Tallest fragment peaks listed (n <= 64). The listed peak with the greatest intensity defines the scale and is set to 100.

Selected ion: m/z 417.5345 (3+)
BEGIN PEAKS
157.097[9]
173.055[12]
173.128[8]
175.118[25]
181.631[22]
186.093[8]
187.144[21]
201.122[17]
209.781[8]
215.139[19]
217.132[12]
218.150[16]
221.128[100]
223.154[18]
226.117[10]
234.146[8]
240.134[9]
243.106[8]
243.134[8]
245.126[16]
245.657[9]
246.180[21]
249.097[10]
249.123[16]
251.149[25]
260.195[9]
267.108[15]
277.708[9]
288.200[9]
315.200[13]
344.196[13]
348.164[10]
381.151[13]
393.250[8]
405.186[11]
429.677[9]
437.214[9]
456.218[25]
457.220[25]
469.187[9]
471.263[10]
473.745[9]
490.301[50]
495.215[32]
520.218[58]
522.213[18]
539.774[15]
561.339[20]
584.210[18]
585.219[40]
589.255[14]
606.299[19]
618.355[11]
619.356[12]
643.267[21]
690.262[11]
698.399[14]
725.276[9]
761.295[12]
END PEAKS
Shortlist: {"GDNEHHAPFVK": "firm"}
Modified residues: none
Molecular formula: C55H79N17O17
Share of listed intensity explained: 20%
Source protein: Vacuolar amino acid transporter 7 (AVT7, P40501)
Taxon: Saccharomyces cerevisiae
Measured neutral mass: 1249.582 Da
Cleavage: one end was not made by the enzyme
Marked peaks: 246.18 [y2], 393.25 [y3], 490.30 [y4], 245.66 [y4 2+], 561.34 [y5], 698.40 [y6], 539.77 [y9 2+], 173.06 [b2], 690.26 [b6], 761.30 [b7], 381.15 [b7 2+], 429.68 [b8 2+], 473.75 [y8-H2O 2+]

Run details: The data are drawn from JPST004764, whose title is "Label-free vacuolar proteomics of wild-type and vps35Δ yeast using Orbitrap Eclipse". The biological material was derived from Saccharomyces cerevisiae. Recorded for this sample: strain: BY4741; material: isolated vacuoles; genotype: wild type; time: stationary phase. Digestion protease: trypsin. The instrument was Orbitrap Eclipse, and the fragmentation method was HCD.